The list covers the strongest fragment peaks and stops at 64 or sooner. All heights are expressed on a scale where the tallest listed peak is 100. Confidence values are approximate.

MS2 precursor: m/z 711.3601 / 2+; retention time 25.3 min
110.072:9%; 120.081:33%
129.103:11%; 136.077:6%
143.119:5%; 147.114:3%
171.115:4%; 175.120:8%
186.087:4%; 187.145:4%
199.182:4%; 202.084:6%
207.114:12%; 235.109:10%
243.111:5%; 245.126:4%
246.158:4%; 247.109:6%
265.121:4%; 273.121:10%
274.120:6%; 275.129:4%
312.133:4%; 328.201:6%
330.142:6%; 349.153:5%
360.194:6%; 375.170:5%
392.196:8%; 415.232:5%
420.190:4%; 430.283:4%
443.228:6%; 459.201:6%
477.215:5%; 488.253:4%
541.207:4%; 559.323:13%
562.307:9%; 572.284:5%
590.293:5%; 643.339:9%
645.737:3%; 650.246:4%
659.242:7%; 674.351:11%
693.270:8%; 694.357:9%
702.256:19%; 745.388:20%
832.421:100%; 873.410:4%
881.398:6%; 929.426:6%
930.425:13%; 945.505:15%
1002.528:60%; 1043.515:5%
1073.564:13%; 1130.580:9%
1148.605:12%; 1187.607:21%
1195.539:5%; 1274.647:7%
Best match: FSGGAGISADEALAR
Estimated confidence: secure
Formula: C60H96N18O22; Theoretical neutral mass: 1420.6947 Da; Mass error: +7.7 ppm; Matched intensity: 65%; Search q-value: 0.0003; Order taken from the database: A12-L13
Peak assignments: 175.120 is y1 | 246.158 is y2 | 430.283 is y4 | 559.323 is y5 | 674.351 is y6 | 745.388 is y7 | 832.421 is y8 | 945.505 is y9 | 1002.528 is y10 | 1073.564 is y11 | 1130.580 is y12 | 1187.607 is y13 | 1274.647 is y14 | 235.109 is b2 | 349.153 is b4 | 420.190 is b5 | 477.215 is b6 | 590.293 is b7 | 274.120 is b3-18 | 459.201 is b6-18 | 572.284 is b7-18 | 207.114 is a2 | 392.196 is a5 | 143.119 is GI-28 internal | 171.115 is GI internal | 186.087 is GGA internal | 202.084 is SGG internal | 243.111 is GGAG internal | 273.121 is SGGA internal | 120.081 is immonium F

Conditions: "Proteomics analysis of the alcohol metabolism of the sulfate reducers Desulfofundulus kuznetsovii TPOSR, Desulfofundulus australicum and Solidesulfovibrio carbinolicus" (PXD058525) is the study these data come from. Conditions of this sample: material: cells; genotype: wild type; treatment: electron donor: methanol; dose: 20 mM; medium: sulfate basal medium with cobalt and vitamin B12; time: mid-exponential phase. The digest was prepared with trypsin. Spectra from Orbitrap Exploris 480, fragmentation method HCD.